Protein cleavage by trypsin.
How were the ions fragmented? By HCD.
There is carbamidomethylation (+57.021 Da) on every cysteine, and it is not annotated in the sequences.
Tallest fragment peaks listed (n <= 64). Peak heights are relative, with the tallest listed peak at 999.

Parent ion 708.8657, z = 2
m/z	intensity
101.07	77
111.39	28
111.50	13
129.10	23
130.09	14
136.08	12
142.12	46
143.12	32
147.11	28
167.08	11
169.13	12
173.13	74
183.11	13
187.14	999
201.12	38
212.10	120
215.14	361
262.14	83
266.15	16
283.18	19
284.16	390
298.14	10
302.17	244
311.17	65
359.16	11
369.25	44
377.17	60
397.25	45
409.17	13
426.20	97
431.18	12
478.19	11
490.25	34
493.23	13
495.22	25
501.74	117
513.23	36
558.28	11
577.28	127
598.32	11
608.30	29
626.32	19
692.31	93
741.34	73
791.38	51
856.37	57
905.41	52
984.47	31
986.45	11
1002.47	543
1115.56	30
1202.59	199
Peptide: TISLPNVDSIDDK 0.99
PTMs: none | Theoretical neutral mass: 1415.7144 Da | Mass error: +1.7 ppm | Bonds covered: 11 of 12 | Neutral mass: 1415.717 Da | Stretches of unproven order: T1-I2
Fragment annotation: y1-H2O 129.10, y1-NH3 130.09, y1 147.11, int. IS-CO 173.13, int. IS-H2O 183.11, a2 187.14, int. IS 201.12, int. PN 212.10, b2 215.14, y2 262.14, b3-H2O 284.16, b3 302.17, int. PNV 311.17, y3-H2O 359.16, y3 377.17, b4-H2O 397.25, int. PNVD 426.20, int. DSID 431.18, y4 490.25, y9-NH3++ 493.23, y9++ 501.74, int. PNVDS 513.23, y10++ 558.28, y5 577.28, int. PNVDSI 626.32, y6 692.31, y7 791.38, y8 905.41, y9-H2O 984.47, y9 1002.47, y10 1115.56, y11 1202.59